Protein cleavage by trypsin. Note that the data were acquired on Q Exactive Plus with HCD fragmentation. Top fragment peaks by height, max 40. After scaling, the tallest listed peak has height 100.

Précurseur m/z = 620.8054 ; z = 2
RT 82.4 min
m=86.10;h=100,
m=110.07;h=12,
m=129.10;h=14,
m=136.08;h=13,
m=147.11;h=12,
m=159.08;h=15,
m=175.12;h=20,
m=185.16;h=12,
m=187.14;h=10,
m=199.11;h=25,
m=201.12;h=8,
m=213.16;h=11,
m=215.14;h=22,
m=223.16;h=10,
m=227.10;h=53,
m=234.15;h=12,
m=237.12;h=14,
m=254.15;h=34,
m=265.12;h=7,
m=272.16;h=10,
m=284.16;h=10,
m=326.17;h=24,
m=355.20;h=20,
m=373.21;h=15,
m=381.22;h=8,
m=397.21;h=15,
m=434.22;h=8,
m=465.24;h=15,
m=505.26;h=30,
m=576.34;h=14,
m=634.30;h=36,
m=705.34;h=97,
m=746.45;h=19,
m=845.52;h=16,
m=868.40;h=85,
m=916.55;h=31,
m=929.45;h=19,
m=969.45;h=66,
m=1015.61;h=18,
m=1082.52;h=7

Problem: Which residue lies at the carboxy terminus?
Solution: It is arginine (R).

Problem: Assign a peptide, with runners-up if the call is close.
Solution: ASLTYAEAQMR
Reliability: 0.99

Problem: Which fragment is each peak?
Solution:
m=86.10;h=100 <Imm-L/I>,
m=110.07;h=12 <n/a>,
m=129.10;h=14 <n/a>,
m=136.08;h=13 <Imm-Y>,
m=147.11;h=12 <n/a>,
m=159.08;h=15 <b2>,
m=175.12;h=20 <y1>,
m=185.16;h=12 <n/a>,
m=187.14;h=10 <int(LT-CO)>,
m=199.11;h=25 <n/a>,
m=201.12;h=8 <int(SL)>,
m=213.16;h=11 <n/a>,
m=215.14;h=22 <int(LT)>,
m=223.16;h=10 <n/a>,
m=227.10;h=53 <n/a>,
m=234.15;h=12 <n/a>,
m=237.12;h=14 <int(TY-CO)>,
m=254.15;h=34 <b3-H2O>,
m=265.12;h=7 <int(TY)>,
m=272.16;h=10 <b3>,
m=284.16;h=10 <n/a>,
m=326.17;h=24 <n/a>,
m=355.20;h=20 <b4-H2O>,
m=373.21;h=15 <b4>,
m=381.22;h=8 <n/a>,
m=397.21;h=15 <n/a>,
m=434.22;h=8 <y3>,
m=465.24;h=15 <int(SLTY)>,
m=505.26;h=30 <y4>,
m=576.34;h=14 <n/a>,
m=634.30;h=36 <y5>,
m=705.34;h=97 <y6>,
m=746.45;h=19 <n/a>,
m=845.52;h=16 <n/a>,
m=868.40;h=85 <y7>,
m=916.55;h=31 <n/a>,
m=929.45;h=19 <n/a>,
m=969.45;h=66 <y8>,
m=1015.61;h=18 <n/a>,
m=1082.52;h=7 <y9>